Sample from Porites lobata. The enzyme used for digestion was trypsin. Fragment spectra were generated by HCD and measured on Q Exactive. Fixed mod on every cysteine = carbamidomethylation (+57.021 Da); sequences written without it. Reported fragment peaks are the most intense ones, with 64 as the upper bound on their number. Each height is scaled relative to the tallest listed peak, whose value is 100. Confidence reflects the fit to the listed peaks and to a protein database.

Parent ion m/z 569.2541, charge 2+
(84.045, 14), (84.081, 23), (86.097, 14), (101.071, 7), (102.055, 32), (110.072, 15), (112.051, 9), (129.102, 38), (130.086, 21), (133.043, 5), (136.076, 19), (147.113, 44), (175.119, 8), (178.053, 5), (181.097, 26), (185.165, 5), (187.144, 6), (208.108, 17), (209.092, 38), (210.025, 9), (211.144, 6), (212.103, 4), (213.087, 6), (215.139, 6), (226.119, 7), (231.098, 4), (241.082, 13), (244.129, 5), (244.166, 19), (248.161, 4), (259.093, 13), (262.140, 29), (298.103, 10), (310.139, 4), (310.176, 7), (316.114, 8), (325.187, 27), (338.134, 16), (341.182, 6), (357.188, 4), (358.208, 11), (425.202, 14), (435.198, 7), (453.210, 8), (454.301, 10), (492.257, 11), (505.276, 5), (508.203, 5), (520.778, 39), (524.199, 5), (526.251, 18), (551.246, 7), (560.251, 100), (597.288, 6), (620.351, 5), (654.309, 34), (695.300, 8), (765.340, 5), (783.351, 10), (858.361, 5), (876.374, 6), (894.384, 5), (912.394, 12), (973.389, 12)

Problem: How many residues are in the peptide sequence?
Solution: A total of 10 residues.

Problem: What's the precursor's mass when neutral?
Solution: Using (m/z − 1.00728) × 2, the mass is 1136.494 Da.

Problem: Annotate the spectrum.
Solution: 147.113 y1 +K; 262.140 y2 +D; 425.202 y3 +Y; 526.251 y4 +T; 597.288 y5 +A; 654.309 y6 +G; 783.351 y7 +E; 912.394 y8 +E; 226.119 b2 +QP; 876.374 b8; 129.102 y1-H2O; 130.086 y1-NH3; 244.129 y2-H2O; 765.340 y7-H2O; 894.384 y8-H2O; 208.108 b2-H2O; 209.092 b2-NH3; 338.134 b3-NH3; 524.199 b5-NH3; 695.300 b7-H2O; 858.361 b8-H2O; 973.389 b9-H2O; 101.071 a1; 560.251 parent-H2O^2; 231.098 int. EE-CO; 241.082 int. EE-H2O; 259.093 int. EE; 298.103 int. EEG-H2O; 316.114 int. EEG; 84.045 immonium E-H2O; 84.081 immonium K-NH3; 102.055 immonium E; 136.076 immonium Y

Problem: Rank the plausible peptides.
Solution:
* QPEEGATYDK [0.99]

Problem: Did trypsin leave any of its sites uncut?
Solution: No missed sites.

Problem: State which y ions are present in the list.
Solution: y1, y2, y3, y4, y5, y6, y7 and y8.

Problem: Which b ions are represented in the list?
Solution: b2 and b8.